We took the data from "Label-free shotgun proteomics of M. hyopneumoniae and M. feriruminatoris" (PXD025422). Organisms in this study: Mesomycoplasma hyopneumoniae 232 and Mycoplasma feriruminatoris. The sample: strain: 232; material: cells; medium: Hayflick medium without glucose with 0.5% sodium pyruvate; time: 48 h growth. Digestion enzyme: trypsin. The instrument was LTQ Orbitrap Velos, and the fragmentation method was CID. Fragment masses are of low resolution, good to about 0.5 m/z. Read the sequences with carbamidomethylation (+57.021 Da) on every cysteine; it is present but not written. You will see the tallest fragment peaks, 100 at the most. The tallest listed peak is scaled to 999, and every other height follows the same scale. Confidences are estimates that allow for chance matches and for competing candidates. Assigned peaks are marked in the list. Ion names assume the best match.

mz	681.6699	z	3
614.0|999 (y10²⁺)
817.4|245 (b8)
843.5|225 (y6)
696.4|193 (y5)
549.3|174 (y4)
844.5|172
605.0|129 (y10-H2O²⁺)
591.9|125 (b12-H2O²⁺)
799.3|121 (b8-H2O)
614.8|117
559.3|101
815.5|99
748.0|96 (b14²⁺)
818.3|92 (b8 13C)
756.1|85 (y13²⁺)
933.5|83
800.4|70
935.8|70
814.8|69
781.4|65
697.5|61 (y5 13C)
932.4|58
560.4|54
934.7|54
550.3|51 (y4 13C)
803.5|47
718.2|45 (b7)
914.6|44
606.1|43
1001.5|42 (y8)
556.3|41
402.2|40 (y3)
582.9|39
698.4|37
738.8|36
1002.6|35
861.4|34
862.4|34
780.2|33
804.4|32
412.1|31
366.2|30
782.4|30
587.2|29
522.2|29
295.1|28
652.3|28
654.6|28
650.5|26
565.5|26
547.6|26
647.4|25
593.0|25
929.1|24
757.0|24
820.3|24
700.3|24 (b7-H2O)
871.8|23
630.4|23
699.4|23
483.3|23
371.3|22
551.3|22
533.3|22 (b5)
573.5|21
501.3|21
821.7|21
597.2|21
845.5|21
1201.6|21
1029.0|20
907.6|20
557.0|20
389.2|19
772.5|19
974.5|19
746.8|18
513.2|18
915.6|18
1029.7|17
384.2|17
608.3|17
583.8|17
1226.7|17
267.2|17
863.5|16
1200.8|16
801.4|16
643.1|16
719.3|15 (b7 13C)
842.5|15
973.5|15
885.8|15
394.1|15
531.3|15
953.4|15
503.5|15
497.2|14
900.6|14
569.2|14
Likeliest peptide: ETSSQGQVPQSAFFFQVR, 99%
PTMs: none | Molecular formula: C91H135N25O29 | Calculated monoisotopic mass: 2041.9858 Da | Mass error: +1.0 ppm | Matched intensity: 51% | Bond coverage: 8 of 17 | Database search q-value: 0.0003 | From protein: P146 adhesin like-protein, p97 paralog (p146, Q5ZZM3) | Protein positions: 1252-1269 | Taxon: Mesomycoplasma hyopneumoniae | Observed mass: 2041.988 Da